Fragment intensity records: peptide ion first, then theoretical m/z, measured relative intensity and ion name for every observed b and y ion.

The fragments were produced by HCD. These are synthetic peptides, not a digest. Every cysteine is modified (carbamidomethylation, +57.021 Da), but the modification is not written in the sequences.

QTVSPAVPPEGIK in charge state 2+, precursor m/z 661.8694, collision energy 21
147.113: I = 1 (y1),
230.114: I = 17 (b2),
329.182: I = 11 (b3),
416.214: I = 19 (b4),
454.266: I = 19 (y9++),
497.782: I = 5 (y10++),
547.316: I = 1 (y11++),
584.304: I = 1 (b6),
640.366: I = 100 (y6),
683.372: I = 17 (b7),
739.435: I = 7 (y7),
810.472: I = 3 (y8),
907.525: I = 50 (y9),
994.557: I = 32 (y10),
1093.625: I = 18 (y11),
1194.673: I = 2 (y12)

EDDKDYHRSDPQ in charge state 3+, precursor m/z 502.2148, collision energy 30
147.076: I = 37 (y1),
244.129: I = 100 (y2),
245.077: I = 2 (b2),
359.156: I = 9 (y3),
370.178: I = 6 (y6++),
451.709: I = 41 (y7++),
509.223: I = 22 (y8++),
530.228: I = 4 (b8++),
573.744: I = 4 (b9++),
602.289: I = 9 (y5),
603.226: I = 15 (b5),
630.784: I = 11 (y10++),
631.258: I = 67 (b10++),
679.784: I = 26 (b11++),
688.297: I = 13 (y11++),
739.348: I = 6 (y6),
902.411: I = 6 (y7),
1017.438: I = 4 (y8)

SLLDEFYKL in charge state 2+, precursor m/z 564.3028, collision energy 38
132.102: I = 5 (y1),
201.123: I = 100 (b2),
260.197: I = 95 (y2),
314.207: I = 4 (b3),
423.260: I = 33 (y3),
429.234: I = 3 (b4),
558.277: I = 2 (b5),
570.329: I = 13 (y4),
699.371: I = 16 (y5),
814.398: I = 34 (y6),
927.482: I = 27 (y7)

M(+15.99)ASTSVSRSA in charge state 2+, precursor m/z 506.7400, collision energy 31
219.080: I = 65 (b2),
306.112: I = 8 (b3),
333.188: I = 3 (y3),
420.220: I = 28 (y4),
519.289: I = 18 (y5),
606.321: I = 41 (y6),
707.368: I = 56 (y7),
794.400: I = 100 (y8),
865.437: I = 26 (y9)

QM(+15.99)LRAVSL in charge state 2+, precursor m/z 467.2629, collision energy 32
132.102: I = 71 (y1),
219.134: I = 100 (y2),
273.147: I = 3 (b4++),
276.101: I = 8 (b2),
308.665: I = 8 (b5++),
358.200: I = 6 (b6++),
401.716: I = 38 (b7++),
545.341: I = 24 (y5),
616.324: I = 15 (b5),
658.425: I = 71 (y6),
715.392: I = 19 (b6),
802.424: I = 12 (b7),
805.460: I = 14 (y7)

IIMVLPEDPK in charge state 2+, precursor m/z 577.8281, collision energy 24
147.113: I = 1 (y1),
227.175: I = 55 (b2),
244.166: I = 16 (y2),
358.216: I = 17 (b3),
457.284: I = 20 (b4),
464.744: I = 11 (y8++),
521.286: I = 4 (y9++),
570.368: I = 10 (b5),
585.288: I = 44 (y5),
698.372: I = 33 (y6),
797.440: I = 31 (y7),
911.491: I = 2 (b8),
928.481: I = 100 (y8),
1041.565: I = 2 (y9)

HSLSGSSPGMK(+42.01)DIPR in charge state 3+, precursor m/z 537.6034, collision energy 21
272.172: I = 14 (y2),
335.698: I = 5 (y5++),
385.256: I = 4 (y3),
401.218: I = 6 (y6++),
405.691: I = 6 (b9++),
471.211: I = 2 (b10++),
478.255: I = 100 (y8++),
500.283: I = 17 (y4),
521.771: I = 7 (y9++),
556.264: I = 8 (b11++),
569.268: I = 6 (b6),
613.777: I = 4 (b12++),
656.300: I = 30 (b7),
670.388: I = 16 (y5),
801.429: I = 5 (y6),
810.374: I = 12 (b9),
858.450: I = 11 (y7),
941.415: I = 5 (b10),
955.503: I = 10 (y8),
1226.547: I = 2 (b12)

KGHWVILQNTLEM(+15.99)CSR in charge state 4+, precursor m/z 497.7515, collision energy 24
175.119: I = 2 (y1),
262.151: I = 5 (y2),
285.112: I = 6 (y4++),
304.669: I = 5 (b5++),
321.524: I = 1 (b8+++),
323.183: I = 4 (b3),
349.633: I = 7 (y5++),
359.538: I = 4 (b9+++),
361.211: I = 6 (b6++),
393.221: I = 16 (b10+++),
406.175: I = 8 (y6++),
417.753: I = 12 (b7++),
422.182: I = 14 (y3),
481.782: I = 33 (b8++),
509.262: I = 2 (b4),
538.804: I = 44 (b9++),
569.217: I = 35 (y4),
589.327: I = 56 (b10++),
608.330: I = 6 (b5),
645.870: I = 6 (b11++),
698.260: I = 100 (y5),
710.391: I = 2 (b12++),
721.414: I = 7 (b6),
811.344: I = 25 (y6),
834.498: I = 5 (b7),
912.391: I = 2 (y7),
962.557: I = 4 (b8)

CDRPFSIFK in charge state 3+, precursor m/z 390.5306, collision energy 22
147.113: I = 54 (y1),
204.136: I = 5 (y3++),
216.587: I = 7 (b3++),
247.652: I = 6 (y4++),
265.113: I = 7 (b4++),
276.065: I = 5 (b2),
294.181: I = 56 (y2),
338.647: I = 13 (b5++),
369.713: I = 15 (y6++),
382.163: I = 13 (b6++),
407.265: I = 25 (y3),
432.166: I = 25 (b3),
438.705: I = 6 (b7++),
447.763: I = 40 (y7++),
494.297: I = 62 (y4),
505.277: I = 100 (y8++),
641.366: I = 13 (y5),
676.287: I = 7 (b5),
738.419: I = 6 (y6),
763.319: I = 25 (b6),
876.403: I = 29 (b7)

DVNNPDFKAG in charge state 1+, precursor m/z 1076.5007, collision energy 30
275.171: I = 21 (y3),
329.146: I = 30 (b3),
422.240: I = 35 (y4),
443.188: I = 48 (b4),
540.241: I = 18 (b5),
634.320: I = 100 (y6),
655.268: I = 22 (b6),
802.337: I = 31 (b7),
1001.469: I = 47 (b9)

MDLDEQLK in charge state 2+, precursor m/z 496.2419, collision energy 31
147.113: I = 8 (y1),
247.075: I = 50 (b2),
260.197: I = 12 (y2),
360.159: I = 3 (b3),
388.255: I = 8 (y3),
475.186: I = 2 (b4),
517.298: I = 23 (y4),
632.325: I = 45 (y5),
745.409: I = 71 (y6),
860.436: I = 100 (y7)

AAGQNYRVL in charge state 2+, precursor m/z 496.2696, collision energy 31
132.102: I = 11 (y1),
143.081: I = 51 (b2),
200.103: I = 11 (b3),
231.170: I = 8 (y2),
328.162: I = 7 (b4),
381.188: I = 6 (b7++),
387.271: I = 24 (y3),
396.722: I = 6 (y6++),
425.233: I = 7 (y7++),
460.751: I = 6 (y8++),
550.335: I = 32 (y4),
664.378: I = 100 (y5),
761.369: I = 8 (b7),
792.436: I = 15 (y6),
849.458: I = 93 (y7),
860.437: I = 5 (b8),
920.495: I = 12 (y8)